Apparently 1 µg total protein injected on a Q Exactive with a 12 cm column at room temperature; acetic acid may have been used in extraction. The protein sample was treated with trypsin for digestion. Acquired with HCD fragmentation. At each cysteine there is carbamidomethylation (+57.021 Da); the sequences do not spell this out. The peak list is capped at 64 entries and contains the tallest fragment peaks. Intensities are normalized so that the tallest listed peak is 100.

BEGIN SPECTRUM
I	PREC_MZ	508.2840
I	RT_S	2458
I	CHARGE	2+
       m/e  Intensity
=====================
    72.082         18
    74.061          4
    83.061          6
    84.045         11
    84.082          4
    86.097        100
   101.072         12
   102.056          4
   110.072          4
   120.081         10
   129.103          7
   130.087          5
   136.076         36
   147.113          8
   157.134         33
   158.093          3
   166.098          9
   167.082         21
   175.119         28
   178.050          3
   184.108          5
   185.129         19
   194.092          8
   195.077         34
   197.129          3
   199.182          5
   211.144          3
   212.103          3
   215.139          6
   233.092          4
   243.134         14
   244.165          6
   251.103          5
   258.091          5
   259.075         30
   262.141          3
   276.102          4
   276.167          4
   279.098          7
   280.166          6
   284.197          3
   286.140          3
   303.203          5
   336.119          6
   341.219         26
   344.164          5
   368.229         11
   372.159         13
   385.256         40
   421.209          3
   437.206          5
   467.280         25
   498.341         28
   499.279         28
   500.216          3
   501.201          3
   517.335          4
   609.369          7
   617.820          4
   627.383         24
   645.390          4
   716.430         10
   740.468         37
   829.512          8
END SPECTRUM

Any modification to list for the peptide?
Yes, the peptide has oxidation on M2.

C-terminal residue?
Arginine (R)

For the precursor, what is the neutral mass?
1014.553 Da, which is the difference m/z − 1.00728 multiplied by 2.

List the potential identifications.
QM[Oxidation]LELPLR, 99%

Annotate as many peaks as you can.
| m/z | ion |
|---|---|
| 175.119 | y1 +R |
| 385.256 | y3 +PL |
| 498.341 | y4 +L |
| 627.383 | y5 +E |
| 740.468 | y6 +L |
| 276.102 | b2 +QM[Oxidation] |
| 158.093 | y1-17 |
| 368.229 | y3-17 |
| 609.369 | y5-18 |
| 212.103 | b2-64 |
| 258.091 | b2-18 |
| 259.075 | b2-17 |
| 372.159 | b3-17 |
| 500.216 | b4-18 |
| 501.201 | b4-17 |
| 101.072 | a1 |
| 499.279 | precursor-18(2+) |
| 211.144 | int(LP) |
| 215.139 | int(LE-28) |
| 243.134 | int(LE) |
| 84.045 | immonium E-18 |
| 86.097 | immonium L/I |
| 102.056 | immonium E |

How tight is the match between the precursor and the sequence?
The error is +0.2 ppm, given a calculated m/z of 508.2839.

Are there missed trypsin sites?
No.

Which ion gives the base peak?
m/z 86.097, ion immonium L/I, the immonium ion of leucine or isoleucine.